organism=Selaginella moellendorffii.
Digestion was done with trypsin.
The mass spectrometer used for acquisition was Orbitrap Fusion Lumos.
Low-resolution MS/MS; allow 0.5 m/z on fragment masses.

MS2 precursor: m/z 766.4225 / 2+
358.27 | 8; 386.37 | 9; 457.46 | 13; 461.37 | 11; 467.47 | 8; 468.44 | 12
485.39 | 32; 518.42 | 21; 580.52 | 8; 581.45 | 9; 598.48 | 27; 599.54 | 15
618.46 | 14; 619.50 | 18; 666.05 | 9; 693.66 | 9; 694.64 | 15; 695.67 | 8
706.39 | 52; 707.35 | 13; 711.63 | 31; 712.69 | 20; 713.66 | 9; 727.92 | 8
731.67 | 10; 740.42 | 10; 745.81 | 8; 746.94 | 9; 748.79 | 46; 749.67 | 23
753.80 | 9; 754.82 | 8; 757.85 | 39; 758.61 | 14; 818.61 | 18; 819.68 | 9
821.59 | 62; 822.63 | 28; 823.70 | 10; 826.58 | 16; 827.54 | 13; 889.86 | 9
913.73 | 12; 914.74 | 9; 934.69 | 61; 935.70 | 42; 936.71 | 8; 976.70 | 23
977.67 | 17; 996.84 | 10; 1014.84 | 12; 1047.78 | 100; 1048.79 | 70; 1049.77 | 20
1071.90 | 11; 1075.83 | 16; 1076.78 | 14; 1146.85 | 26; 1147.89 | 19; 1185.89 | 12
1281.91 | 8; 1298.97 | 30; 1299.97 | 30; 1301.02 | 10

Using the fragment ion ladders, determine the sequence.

Since the precursor at m/z 766.4225 has charge 2+, its neutral mass is 1530.830 Da.

y ladder as read from the C-terminus, with water plus a proton (19.018) as the base:
y? 461.37: +442.35 = residues not identified by this step
y? 518.42: +57.05 = G
y? 619.50: +101.08 = T
y? 706.39: +86.89 = S
y? 821.59: +115.20 = D
y? 934.69: +113.10 = L/I
y? 1047.78: +113.09 = L/I
y? 1146.85: +99.07 = V
Gap between the last y ion and the whole peptide (MH+): 384.99 = residues not identified by this step

The b series is read from the N-terminus and starts from a proton (1.007):
b? 386.37: +385.36 = residues not identified by this step
b? 485.39: +99.02 = V
b? 598.48: +113.09 = L/I
b? 711.63: +113.15 = L/I
b? 826.58: +114.95 = D
b? 913.73: +87.15 = S
b? 1014.84: +101.11 = T
b? 1185.89: +171.05 = tentatively G + N, order unknown
b? 1298.97: +113.08 = L/I
Remaining mass between the last b ion and MH+ - H2O: 214.86 = tentatively K/Q + S, or N + T, order unknown

Joining the ladders at b 1185.89 and y 461.37: 114.42 = N

From these steps alone: (385.36 Da)VLLDSTGNL(214.86 Da). Read L as L or I.

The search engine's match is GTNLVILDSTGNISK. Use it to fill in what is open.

GTNL accounts for the 385.36 gap (calc. 385.196).
SK accounts for the 214.86 gap (calc. 215.127).
Its calculated mass is 1530.825 Da, and the precursor gives 1530.830.

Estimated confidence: confident, 99%
Annotation: 386.37 = b4, 457.46 = a5, 461.37 = y4, 467.47 = b5-H2O, 468.44 = b5-NH3, 485.39 = b5, 518.42 = y5, 580.52 = b6-H2O, 581.45 = b6-NH3, 598.48 = b6, 619.50 = y6, 693.66 = b7-H2O, 694.64 = b7-NH3, 695.67 = b7-NH3 isotope, 706.39 = y7, 707.35 = y7 isotope, 711.63 = b7, 757.85 = parent-H2O++, 821.59 = y8, 822.63 = y8 isotope, 826.58 = b8, 913.73 = b9, 934.69 = y9, 935.70 = y9 isotope, 1014.84 = b10, 1047.78 = y10, 1048.79 = y10 isotope, 1146.85 = y11, 1147.89 = y11 isotope, 1185.89 = b12, 1281.91 = b13-NH3, 1298.97 = b13, 1299.97 = b13 isotope